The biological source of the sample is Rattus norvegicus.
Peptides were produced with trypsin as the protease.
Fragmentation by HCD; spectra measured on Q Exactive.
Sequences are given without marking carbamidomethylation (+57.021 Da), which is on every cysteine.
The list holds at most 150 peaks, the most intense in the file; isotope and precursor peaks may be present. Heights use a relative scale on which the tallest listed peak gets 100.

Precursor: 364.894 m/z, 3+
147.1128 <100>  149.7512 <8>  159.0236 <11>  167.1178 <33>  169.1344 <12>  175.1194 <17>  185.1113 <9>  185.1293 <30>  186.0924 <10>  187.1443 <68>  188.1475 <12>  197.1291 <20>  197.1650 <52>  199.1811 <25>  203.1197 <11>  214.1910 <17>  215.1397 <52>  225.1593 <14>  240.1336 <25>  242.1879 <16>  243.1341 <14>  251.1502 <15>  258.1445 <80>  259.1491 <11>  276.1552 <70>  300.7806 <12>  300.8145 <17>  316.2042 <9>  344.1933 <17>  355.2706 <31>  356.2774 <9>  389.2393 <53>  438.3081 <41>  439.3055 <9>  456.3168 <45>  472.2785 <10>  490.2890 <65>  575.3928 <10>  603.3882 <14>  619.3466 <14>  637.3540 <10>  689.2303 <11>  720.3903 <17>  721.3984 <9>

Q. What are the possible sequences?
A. KIITFTLEK
Assignment confidence: almost certain
Runners-up: none

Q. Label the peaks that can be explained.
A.
m/z 147.1128: y1
m/z 276.1552: y2
m/z 389.2393: y3
m/z 490.2890: y4
m/z 637.3540: y5
m/z 242.1879: b2
m/z 355.2706: b3
m/z 456.3168: b4
m/z 603.3882: b5
m/z 258.1445: y2-H2O
m/z 472.2785: y4-H2O
m/z 619.3466: y5-H2O
m/z 720.3903: y6-H2O
m/z 225.1593: b2-NH3
m/z 169.1344: b3-H2O^2
m/z 438.3081: b4-H2O
m/z 214.1910: a2
m/z 575.3928: a5
m/z 187.1443: internal IT-CO
m/z 197.1291: internal IT-H2O
m/z 215.1397: internal IT
m/z 243.1341: internal LE
m/z 188.1475: internal IT-CO iso1
m/z 259.1491: y2-H2O iso1
m/z 356.2774: b3 iso1
m/z 721.3984: y6-H2O iso1

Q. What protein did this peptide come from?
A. Peroxisomal bifunctional enzyme (Ehhadh, P07896), residues 337 to 345.

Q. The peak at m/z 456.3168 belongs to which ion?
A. For m/z 456.3168, the assignment is b4: the first 4 residues (KIIT), charge 1+.